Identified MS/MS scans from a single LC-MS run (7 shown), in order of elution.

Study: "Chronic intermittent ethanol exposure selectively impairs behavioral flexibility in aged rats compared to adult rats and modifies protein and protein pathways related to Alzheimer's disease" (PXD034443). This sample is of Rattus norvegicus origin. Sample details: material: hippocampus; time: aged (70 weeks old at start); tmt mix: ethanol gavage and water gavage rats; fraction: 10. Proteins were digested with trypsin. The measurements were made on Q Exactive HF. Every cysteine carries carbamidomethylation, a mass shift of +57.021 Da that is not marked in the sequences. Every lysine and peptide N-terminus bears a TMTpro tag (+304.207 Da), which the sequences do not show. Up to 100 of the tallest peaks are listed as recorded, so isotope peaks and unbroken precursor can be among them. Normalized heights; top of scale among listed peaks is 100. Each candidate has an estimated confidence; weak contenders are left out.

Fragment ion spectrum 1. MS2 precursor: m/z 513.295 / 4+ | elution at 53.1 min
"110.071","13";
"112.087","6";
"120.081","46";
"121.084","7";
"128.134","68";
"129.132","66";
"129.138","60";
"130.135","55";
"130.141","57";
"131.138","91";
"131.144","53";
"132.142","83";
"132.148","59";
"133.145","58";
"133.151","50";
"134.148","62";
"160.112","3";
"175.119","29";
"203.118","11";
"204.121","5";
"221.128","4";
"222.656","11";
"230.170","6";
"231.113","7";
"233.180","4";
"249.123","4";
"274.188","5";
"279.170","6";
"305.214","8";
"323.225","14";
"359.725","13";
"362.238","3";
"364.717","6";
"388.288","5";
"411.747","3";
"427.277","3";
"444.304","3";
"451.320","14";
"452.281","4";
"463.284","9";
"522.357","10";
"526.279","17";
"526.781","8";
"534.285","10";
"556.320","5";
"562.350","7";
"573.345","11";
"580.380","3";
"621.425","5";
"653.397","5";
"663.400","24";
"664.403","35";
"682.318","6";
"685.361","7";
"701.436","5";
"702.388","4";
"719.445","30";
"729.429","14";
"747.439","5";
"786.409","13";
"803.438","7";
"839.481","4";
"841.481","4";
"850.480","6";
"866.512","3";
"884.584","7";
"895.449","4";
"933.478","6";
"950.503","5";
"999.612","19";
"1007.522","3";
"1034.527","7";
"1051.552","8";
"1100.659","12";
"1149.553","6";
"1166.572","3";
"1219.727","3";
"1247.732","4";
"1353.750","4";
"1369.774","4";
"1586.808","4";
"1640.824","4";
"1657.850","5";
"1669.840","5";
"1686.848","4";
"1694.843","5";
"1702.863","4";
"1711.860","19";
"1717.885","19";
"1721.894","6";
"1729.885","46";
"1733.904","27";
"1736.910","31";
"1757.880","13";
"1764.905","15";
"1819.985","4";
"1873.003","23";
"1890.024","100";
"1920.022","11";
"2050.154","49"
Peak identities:
175.119  y1
444.304  y3
222.656  y3++
573.345  y4
702.388  y5
803.438  y6
950.503  y7
1051.552  y8
526.279  y8++
1166.572  y9
452.281  b1
884.584  b2
999.612  b3
1100.659  b4
1247.732  b5
427.277  y3-NH3
556.320  y4-NH3
685.361  y5-NH3
786.409  y6-NH3
933.478  y7-NH3
1034.527  y8-NH3
1149.553  y9-NH3
1219.727  a5
2050.154  parent
112.087  R-NH3 immonium
120.081  F immonium
305.214  intact tag
128.134  reporter
129.132  reporter
129.138  reporter
130.135  reporter
130.141  reporter
131.138  reporter
131.144  reporter
132.142  reporter
132.148  reporter
133.145  reporter
133.151  reporter
134.148  reporter
121.084  F immonium isotope
526.781  y8++ isotope
Peptide call: FKDTFTEELRR
Probability: 99%
Matched intensity: 62% | Organism: Rattus norvegicus

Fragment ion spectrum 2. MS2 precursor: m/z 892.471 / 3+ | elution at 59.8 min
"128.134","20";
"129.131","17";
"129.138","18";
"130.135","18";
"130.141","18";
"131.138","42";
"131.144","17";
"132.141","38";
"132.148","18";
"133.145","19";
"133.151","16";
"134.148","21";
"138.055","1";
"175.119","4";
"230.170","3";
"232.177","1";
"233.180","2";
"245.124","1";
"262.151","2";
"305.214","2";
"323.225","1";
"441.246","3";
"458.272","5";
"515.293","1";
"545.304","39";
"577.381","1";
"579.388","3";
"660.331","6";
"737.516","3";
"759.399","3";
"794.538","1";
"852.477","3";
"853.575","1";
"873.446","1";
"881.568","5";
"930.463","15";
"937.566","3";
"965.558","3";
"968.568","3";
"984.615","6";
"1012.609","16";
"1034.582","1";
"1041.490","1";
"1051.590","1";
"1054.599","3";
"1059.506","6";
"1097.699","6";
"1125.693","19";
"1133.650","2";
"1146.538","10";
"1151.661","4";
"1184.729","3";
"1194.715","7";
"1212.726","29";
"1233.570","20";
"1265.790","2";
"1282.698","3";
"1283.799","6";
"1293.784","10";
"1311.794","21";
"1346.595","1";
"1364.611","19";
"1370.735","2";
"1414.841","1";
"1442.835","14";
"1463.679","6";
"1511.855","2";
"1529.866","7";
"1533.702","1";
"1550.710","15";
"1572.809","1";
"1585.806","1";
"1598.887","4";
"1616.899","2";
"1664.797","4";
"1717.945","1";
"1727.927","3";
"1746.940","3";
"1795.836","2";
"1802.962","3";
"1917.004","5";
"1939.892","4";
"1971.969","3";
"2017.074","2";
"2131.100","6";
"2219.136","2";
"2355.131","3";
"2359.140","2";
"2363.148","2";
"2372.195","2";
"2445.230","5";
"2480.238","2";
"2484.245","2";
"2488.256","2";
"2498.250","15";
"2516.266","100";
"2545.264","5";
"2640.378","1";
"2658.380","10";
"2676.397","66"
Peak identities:
175.119  y1
262.151  y2
458.272  y4
545.304  y5
660.331  y6
759.399  y7
873.446  y8
930.463  y9
1059.506  y10
1146.538  y11
1233.570  y12
1364.611  y13
1463.679  y14
1550.710  y15
737.516  b1
794.538  b2
881.568  b3
1012.609  b4
1125.693  b5
1212.726  b6
1311.794  b7
1442.835  b8
1529.866  b9
1616.899  b10
1802.962  b12
1917.004  b13
2131.100  b15
245.124  y2-NH3
441.246  y4-NH3
1041.490  y10-H2O
1346.595  y13-H2O
1194.715  b6-H2O
1293.784  b7-H2O
1511.855  b9-H2O
1598.887  b10-H2O
1727.927  b11-H2O
2484.245  b19-NH3
853.575  a3
984.615  a4
1097.699  a5
1184.729  a6
1283.799  a7
1414.841  a8
305.214  intact tag
128.134  reporter
129.131  reporter
129.138  reporter
130.135  reporter
130.141  reporter
131.138  reporter
131.144  reporter
132.141  reporter
132.148  reporter
133.145  reporter
133.151  reporter
134.148  reporter
Peptide call: KGSMISVMSSEGNVDSPVSR
Probability: 99%
Matched intensity: 68% | Organism: Rattus norvegicus

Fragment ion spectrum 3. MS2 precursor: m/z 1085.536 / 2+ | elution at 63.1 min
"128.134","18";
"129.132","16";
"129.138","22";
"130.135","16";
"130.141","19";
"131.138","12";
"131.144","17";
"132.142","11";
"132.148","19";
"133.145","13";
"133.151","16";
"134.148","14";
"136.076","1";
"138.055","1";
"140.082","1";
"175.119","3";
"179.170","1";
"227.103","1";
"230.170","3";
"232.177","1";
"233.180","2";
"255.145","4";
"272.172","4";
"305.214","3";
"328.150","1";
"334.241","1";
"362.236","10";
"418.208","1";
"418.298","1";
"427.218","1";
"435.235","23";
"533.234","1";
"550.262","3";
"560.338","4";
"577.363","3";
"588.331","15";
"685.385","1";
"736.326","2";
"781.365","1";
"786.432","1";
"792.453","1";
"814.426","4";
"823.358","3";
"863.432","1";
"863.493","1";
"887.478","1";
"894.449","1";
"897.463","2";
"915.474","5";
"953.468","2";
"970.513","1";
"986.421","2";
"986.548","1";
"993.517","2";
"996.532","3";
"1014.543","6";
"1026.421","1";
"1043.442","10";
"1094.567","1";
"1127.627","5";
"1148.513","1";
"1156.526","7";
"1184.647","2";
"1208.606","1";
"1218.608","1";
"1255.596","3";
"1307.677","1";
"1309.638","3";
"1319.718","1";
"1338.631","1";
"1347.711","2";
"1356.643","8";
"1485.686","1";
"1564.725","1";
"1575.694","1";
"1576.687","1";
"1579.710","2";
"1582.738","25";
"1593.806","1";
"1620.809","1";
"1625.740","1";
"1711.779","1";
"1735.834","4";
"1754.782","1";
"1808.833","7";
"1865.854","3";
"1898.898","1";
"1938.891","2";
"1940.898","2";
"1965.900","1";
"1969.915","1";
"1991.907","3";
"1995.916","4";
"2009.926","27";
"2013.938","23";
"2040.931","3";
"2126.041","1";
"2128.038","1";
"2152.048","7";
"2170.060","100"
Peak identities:
175.119  y1
272.172  y2
435.235  y3
550.262  y4
736.326  y6
823.358  y7
986.421  y8
1043.442  y9
1156.526  y10
1255.596  y11
1356.643  y12
1485.686  y13
1582.738  y14
1711.779  y15
1808.833  y16
362.236  b1
588.331  b3
685.385  b4
814.426  b5
915.474  b6
1014.543  b7
1127.627  b8
1184.647  b9
1347.711  b10
1620.809  b13
1735.834  b14
1898.898  b15
255.145  y2-NH3
418.208  y3-NH3
533.234  y4-NH3
1026.421  y9-NH3
1338.631  y12-H2O
1564.725  y14-H2O
897.463  b6-H2O
996.532  b7-H2O
334.241  a1
560.338  a3
786.432  a5
887.478  a6
986.548  a7
1319.718  a10
2170.060  parent
227.103  internal-PE
328.150  internal-PET
427.218  internal-PETV
136.076  Y immonium
305.214  intact tag
128.134  reporter
129.132  reporter
129.138  reporter
130.135  reporter
130.141  reporter
131.138  reporter
131.144  reporter
132.142  reporter
132.148  reporter
133.145  reporter
133.151  reporter
134.148  reporter
Peptide call: GPEPETVIGYSGEDYPR
Probability: 99%
Matched intensity: 81%

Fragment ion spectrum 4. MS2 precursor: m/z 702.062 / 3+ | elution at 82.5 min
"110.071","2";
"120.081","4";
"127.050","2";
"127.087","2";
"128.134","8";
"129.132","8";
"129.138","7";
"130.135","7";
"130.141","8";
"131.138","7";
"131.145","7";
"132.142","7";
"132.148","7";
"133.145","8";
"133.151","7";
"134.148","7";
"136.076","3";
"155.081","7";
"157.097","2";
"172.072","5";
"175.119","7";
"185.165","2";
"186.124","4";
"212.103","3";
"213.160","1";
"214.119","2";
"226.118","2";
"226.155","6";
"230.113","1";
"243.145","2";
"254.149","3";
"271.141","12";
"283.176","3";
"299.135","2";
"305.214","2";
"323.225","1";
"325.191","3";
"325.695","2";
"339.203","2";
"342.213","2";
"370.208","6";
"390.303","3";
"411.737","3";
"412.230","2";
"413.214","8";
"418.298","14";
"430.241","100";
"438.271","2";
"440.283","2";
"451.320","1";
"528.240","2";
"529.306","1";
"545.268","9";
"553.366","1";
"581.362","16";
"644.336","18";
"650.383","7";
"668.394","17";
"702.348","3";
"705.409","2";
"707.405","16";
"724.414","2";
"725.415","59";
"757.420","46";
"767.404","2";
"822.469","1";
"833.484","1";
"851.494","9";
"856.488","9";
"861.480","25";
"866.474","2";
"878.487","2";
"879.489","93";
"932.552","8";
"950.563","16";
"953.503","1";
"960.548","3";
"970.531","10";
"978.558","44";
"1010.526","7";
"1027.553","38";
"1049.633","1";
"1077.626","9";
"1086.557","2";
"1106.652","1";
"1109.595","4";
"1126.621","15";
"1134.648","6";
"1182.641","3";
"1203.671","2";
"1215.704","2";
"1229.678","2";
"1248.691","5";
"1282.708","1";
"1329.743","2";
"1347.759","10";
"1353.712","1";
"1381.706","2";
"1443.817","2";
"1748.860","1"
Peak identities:
175.119  y1
430.241  y4
545.268  y5
644.336  y6
757.420  y7
856.488  y8
970.531  y9
1027.553  y10
1126.621  y11
1282.708  y13
418.298  b1
581.362  b2
668.394  b3
725.415  b4
822.469  b5
879.489  b6
978.558  b7
1077.626  b8
1134.648  b9
1248.691  b10
1347.759  b11
412.230  y4-H2O
413.214  y4-NH3
528.240  y5-NH3
370.208  y7-H2O++
953.503  y9-NH3
1010.526  y10-NH3
1109.595  y11-NH3
650.383  b3-H2O
707.405  b4-H2O
861.480  b6-H2O
960.548  b7-H2O
1329.743  b11-H2O
1443.817  b12-NH3
390.303  a1
553.366  a2
851.494  a6
950.563  a7
1049.633  a8
1106.652  a9
127.087  internal-GP-CO
155.081  internal-GP
157.097  internal-GV
172.072  internal-GN
185.165  internal-VL-CO
186.124  internal-NV-CO
212.103  internal-GPG
213.160  internal-VL
214.119  internal-NV
254.149  internal-PGV
271.141  internal-VGN
299.135  internal-SGPG
136.076  Y immonium
305.214  intact tag
128.134  reporter
129.132  reporter
129.138  reporter
130.135  reporter
130.141  reporter
131.138  reporter
131.145  reporter
132.142  reporter
132.148  reporter
133.145  reporter
133.151  reporter
134.148  reporter
Peptide call: LYSGPGVVGNVLVDPSAR
Probability: 99%
Matched intensity: 91% | Organism: Rattus norvegicus

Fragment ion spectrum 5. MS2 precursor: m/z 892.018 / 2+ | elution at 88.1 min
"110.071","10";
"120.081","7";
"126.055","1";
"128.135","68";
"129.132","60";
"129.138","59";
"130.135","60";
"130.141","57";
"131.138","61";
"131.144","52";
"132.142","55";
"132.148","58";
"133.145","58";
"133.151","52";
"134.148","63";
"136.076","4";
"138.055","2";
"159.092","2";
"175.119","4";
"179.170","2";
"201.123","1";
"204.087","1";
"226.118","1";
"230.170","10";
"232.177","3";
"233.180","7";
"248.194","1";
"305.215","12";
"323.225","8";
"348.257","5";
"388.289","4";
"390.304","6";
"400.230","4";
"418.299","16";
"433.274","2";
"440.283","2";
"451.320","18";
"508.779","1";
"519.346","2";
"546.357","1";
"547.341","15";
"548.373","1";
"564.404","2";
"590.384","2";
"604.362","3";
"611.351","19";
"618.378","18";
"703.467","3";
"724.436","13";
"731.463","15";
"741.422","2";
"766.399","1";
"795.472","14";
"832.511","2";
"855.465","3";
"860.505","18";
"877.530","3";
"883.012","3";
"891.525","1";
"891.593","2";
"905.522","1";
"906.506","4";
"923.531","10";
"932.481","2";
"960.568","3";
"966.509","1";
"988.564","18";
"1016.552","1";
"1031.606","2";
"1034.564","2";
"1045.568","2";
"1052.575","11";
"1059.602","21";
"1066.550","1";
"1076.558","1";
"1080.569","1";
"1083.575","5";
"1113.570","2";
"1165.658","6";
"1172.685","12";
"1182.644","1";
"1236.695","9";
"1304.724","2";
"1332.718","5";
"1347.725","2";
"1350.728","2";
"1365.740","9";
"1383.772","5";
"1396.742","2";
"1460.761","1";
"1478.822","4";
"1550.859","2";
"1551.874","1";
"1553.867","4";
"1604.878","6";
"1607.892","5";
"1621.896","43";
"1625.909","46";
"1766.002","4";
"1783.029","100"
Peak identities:
451.320  y1
611.351  y2
724.436  y3
795.472  y4
923.531  y5
1052.575  y6
1165.658  y7
1236.695  y8
1365.740  y9
418.299  b1
547.341  b2
618.378  b3
731.463  b4
860.505  b5
988.564  b6
1059.602  b7
1172.685  b8
1332.718  b9
906.506  y5-NH3
1034.564  y6-H2O
1347.725  y9-H2O
390.304  a1
519.346  a2
590.384  a3
703.467  a4
832.511  a5
960.568  a6
1031.606  a7
1304.724  a9
883.012  parent-H2O++
1783.029  parent
305.215  intact tag
128.135  reporter
129.132  reporter
129.138  reporter
130.135  reporter
130.141  reporter
131.138  reporter
131.144  reporter
132.142  reporter
132.148  reporter
133.145  reporter
133.151  reporter
134.148  reporter
Peptide call: LEALEQALCK
Probability: 99%
Matched intensity: 82%

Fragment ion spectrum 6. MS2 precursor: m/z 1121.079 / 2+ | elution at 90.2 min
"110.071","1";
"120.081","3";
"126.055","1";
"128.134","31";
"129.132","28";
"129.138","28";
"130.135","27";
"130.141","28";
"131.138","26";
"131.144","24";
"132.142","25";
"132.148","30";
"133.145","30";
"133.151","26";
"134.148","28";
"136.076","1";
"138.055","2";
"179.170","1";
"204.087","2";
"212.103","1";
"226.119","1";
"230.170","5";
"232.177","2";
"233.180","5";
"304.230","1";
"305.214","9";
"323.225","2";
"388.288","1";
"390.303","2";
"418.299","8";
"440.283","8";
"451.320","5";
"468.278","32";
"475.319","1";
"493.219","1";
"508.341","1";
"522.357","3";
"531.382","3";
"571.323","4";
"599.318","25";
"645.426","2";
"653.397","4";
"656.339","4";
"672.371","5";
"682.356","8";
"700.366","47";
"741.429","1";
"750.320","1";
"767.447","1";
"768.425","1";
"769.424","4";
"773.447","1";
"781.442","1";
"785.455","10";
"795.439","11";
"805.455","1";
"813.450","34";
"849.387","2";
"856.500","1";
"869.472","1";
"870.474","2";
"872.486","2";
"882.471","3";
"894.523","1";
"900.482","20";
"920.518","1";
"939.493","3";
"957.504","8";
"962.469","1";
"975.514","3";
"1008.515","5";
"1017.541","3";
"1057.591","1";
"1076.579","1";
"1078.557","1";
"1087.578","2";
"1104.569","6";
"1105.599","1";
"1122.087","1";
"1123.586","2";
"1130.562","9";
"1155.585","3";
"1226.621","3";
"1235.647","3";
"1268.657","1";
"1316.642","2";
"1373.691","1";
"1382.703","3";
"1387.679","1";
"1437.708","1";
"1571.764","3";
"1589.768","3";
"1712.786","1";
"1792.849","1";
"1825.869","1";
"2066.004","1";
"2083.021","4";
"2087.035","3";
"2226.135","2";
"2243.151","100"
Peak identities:
451.320  y1
522.357  y2
653.397  y3
768.425  y4
869.472  y5
1087.578  y7
418.299  b1
531.382  b2
645.426  b3
805.455  b4
390.303  a1
120.081  F immonium
305.214  intact tag
128.134  reporter
129.132  reporter
129.138  reporter
130.135  reporter
130.141  reporter
131.138  reporter
131.144  reporter
132.142  reporter
132.148  reporter
133.145  reporter
133.151  reporter
134.148  reporter
Peptide call: LLNCSDFAFTDMAK
Probability: 90%
Matched intensity: 46% | Organism: Rattus norvegicus

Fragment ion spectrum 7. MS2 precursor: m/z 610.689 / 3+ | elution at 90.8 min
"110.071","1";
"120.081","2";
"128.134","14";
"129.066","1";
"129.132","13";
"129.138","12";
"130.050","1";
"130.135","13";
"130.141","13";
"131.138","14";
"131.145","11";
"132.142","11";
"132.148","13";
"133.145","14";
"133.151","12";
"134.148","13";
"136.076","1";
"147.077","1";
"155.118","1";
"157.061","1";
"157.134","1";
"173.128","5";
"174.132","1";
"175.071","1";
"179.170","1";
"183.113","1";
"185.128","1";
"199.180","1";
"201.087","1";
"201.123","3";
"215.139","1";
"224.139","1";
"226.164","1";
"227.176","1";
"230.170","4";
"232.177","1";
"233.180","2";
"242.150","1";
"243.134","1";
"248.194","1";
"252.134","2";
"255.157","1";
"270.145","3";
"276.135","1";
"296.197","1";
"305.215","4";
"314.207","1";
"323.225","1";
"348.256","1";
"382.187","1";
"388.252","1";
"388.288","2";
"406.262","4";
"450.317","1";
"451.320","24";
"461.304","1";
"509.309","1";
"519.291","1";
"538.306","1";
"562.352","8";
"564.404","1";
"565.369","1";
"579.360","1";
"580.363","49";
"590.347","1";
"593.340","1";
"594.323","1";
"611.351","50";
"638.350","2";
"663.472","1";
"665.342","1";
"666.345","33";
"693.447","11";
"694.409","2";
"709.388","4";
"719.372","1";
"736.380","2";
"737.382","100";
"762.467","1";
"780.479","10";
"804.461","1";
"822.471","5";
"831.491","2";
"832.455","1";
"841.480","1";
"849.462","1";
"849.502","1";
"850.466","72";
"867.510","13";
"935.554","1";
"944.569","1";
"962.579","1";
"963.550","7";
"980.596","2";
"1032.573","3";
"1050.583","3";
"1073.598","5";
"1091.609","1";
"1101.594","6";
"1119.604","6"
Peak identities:
451.320  y1
226.164  y1++
580.363  y2
693.447  y3
780.479  y4
867.510  y5
980.596  y6
406.262  b1
666.345  b3
737.382  b4
850.466  b5
963.550  b6
1050.583  b7
562.352  y2-H2O
762.467  y4-H2O
849.502  y5-H2O
962.579  y6-H2O
519.291  b2-H2O
719.372  b4-H2O
832.455  b5-H2O
1032.573  b7-H2O
1119.604  b8-H2O
509.309  a2
638.350  a3
709.388  a4
822.471  a5
935.554  a6
147.077  internal-SS-CO
157.061  internal-SS-H2O
157.134  internal-AL-CO
173.128  internal-LS-CO
175.071  internal-SS
183.113  internal-LS-H2O
185.128  internal-AL
199.180  internal-LL-CO
201.087  internal-EA
201.123  internal-LS
215.139  internal-IE-CO
227.176  internal-LL
243.134  internal-IE
296.197  internal-LLS-H2O
314.207  internal-LLS
305.215  intact tag
128.134  reporter
129.132  reporter
129.138  reporter
130.135  reporter
130.141  reporter
131.138  reporter
131.145  reporter
132.142  reporter
132.148  reporter
133.145  reporter
133.151  reporter
134.148  reporter
174.132  internal-LS-CO isotope
Peptide call: TMEALLSSIEK
Probability: 99%
Matched intensity: 84%